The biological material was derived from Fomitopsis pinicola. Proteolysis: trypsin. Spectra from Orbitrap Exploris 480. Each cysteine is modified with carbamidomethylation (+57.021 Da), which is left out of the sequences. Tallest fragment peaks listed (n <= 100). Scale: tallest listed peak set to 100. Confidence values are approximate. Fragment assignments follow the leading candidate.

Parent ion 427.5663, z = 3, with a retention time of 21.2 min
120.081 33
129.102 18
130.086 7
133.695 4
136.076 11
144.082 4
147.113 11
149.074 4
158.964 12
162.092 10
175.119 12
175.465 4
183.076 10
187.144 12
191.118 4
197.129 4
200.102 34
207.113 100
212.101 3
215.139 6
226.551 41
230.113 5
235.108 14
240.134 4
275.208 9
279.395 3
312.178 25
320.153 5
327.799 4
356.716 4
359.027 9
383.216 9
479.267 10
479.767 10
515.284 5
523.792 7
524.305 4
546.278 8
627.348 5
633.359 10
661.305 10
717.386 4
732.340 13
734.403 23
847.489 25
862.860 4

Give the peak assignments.
y1 +K at 147.113; y2 +K at 275.208; y5 +TQE at 633.359; y6 +T at 734.403; y7 +L at 847.489; y9²⁺ +AQ at 523.792; b2 +SF at 235.108; y1-H2O at 129.102; y1-NH3 at 130.086; y4-NH3 at 515.284; y6-NH3 at 717.386; y8-H2O²⁺ at 479.267; y8-NH3²⁺ at 479.767; a2 at 207.113; internal-LT-CO at 187.144; internal-LT-H2O at 197.129; internal-AQ at 200.102; internal-LT at 215.139; internal-TQ at 230.113; immonium F at 120.081

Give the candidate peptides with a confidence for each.
1. SFAQLTTQEKK - 0.99
Probable co-eluting peptide: MQTGMADYAHR (3+, m/z 427.52): y1 at 175.119; y2 at 312.178; y3 at 383.216; y4 at 546.278; y5 at 661.305; y6 at 732.340